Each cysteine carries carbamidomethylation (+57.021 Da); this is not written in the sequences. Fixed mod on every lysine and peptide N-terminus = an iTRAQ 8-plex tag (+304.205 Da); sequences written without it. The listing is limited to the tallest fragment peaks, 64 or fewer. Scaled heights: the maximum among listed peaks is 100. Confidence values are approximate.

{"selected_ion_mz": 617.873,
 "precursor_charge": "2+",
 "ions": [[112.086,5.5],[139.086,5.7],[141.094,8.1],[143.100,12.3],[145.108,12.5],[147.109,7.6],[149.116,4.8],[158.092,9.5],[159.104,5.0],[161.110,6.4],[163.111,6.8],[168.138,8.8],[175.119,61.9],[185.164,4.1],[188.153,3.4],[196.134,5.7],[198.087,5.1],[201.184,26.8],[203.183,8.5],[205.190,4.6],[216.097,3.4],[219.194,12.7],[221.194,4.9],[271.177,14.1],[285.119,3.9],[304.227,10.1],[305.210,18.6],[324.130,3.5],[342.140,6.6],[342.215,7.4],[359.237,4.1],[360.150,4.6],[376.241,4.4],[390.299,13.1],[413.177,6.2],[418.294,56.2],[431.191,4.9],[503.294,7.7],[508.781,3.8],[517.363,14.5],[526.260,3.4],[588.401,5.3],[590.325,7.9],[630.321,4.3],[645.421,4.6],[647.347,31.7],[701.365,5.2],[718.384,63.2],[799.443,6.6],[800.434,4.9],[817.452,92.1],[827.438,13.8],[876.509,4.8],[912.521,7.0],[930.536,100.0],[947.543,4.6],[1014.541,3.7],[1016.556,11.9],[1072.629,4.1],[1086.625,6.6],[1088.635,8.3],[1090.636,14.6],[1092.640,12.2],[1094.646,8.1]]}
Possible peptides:
- IVAGSGSALR [very strong]
Elemental formula: C46[13C]7H95N16[15N]O16 | Bond coverage: 8 of 9 | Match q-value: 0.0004 | Protein: Clathrin heavy chain linker core motif domain-containing protein (PTTT1_LOCUS16091, A0A8J9S407) | Position in protein: 369-378 | Taxon: Phaeodactylum tricornutum | Neutral mass: 1233.731 Da
Interpreted peaks: 112.09 immonium R-NH3 | 158.09 y1-NH3+ | 175.12 y1+ | 198.09 AGS-H2O internal | 216.10 AGS internal | 271.18 y2-NH3+ | 305.21 intact tag | 342.22 y3-NH3+ | 359.24 y3+ | 390.30 a1+ | 418.29 b1+ | 503.29 y5+ | 517.36 b2+ | 588.40 b3+ | 590.33 y6+ | 630.32 y7-NH3+ | 645.42 b4+ | 647.35 y7+ | 718.38 y8+ | 799.44 y9-H2O+ | 817.45 y9+ | 876.51 b7+ | 947.54 b8+

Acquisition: organism=Phaeodactylum tricornutum. Sample conditions: material: cells. Proteins were subjected to digestion with trypsin. These spectra were measured on LTQ Orbitrap Velos.